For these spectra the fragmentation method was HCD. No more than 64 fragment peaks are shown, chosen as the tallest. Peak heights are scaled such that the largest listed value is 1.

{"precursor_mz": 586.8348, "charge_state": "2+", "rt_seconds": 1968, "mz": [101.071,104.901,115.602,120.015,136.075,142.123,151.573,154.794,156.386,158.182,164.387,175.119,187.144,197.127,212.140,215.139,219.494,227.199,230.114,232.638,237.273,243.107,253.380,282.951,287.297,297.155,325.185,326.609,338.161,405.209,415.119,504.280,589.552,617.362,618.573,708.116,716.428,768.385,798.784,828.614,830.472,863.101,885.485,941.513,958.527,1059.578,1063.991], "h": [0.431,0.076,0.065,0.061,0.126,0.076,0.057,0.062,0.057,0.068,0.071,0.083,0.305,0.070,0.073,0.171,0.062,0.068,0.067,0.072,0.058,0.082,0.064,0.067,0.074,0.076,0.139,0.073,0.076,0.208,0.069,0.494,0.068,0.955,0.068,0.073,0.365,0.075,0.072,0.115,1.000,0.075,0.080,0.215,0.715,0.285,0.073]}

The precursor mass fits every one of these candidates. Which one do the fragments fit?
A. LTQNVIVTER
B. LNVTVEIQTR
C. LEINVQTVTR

Option A, LTQNVIVTER.

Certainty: confident
Ion assignments: Imm-Q = 101.071 | y(1) = 175.119 | a(2) = 187.144 | b(2)-H2O = 197.127 | b(2) = 215.139 | int TQ = 230.114 | int QN = 243.107 | b(3)-H2O = 325.185 | y(3) = 405.209 | y(4) = 504.280 | y(5) = 617.362 | y(6) = 716.428 | y(7) = 830.472 | y(8)-NH3 = 941.513 | y(8) = 958.527 | y(9) = 1059.578